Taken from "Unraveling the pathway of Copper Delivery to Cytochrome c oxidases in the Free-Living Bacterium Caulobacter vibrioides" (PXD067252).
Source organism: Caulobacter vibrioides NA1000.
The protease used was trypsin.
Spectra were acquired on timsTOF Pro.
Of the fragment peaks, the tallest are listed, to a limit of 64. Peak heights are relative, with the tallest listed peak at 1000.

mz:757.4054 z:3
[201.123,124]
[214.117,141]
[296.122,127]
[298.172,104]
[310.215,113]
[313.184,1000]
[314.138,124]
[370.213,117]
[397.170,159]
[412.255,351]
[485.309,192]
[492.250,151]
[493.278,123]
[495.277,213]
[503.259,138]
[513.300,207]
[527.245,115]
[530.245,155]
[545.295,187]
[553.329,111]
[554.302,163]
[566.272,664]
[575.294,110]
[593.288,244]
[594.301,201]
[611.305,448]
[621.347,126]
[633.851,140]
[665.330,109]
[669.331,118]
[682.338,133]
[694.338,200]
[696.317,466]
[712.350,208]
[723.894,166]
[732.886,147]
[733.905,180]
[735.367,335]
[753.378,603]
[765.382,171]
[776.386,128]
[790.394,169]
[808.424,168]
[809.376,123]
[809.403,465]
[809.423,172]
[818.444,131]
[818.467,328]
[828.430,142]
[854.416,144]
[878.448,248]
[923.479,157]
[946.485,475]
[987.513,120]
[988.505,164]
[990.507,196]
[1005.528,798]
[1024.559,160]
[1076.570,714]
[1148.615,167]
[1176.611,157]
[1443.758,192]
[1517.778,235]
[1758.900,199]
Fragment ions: y6 at 696.317 | y7 +L at 809.403 | y9 +PV at 1005.528 | y9(2+) at 503.259 | y10 +A at 1076.570 | b2 +NV at 214.117 | b3 +V at 313.184 | b4 +V at 412.255 | b5 +T at 513.300 | b9 at 923.479 | y4-H2O at 492.250 | y9-H2O at 987.513 | y9-NH3 at 988.505 | b8-H2O at 808.424 | b12-H2O at 1176.611 | b15-H2O at 1443.758 | a5 at 485.309 | internal VTP at 298.172 | internal PESPVT at 611.305 | b8-H2O M+1 at 809.423
Suggested sequence: NVVVTPESPVTAAPVLEGFDTK
Est. probability: 90%
Mods: none
Elemental formula: C102H164N24O34
Error: +4.5 ppm
Cleavages seen: 9 of 21
Taxon: Caulobacter vibrioides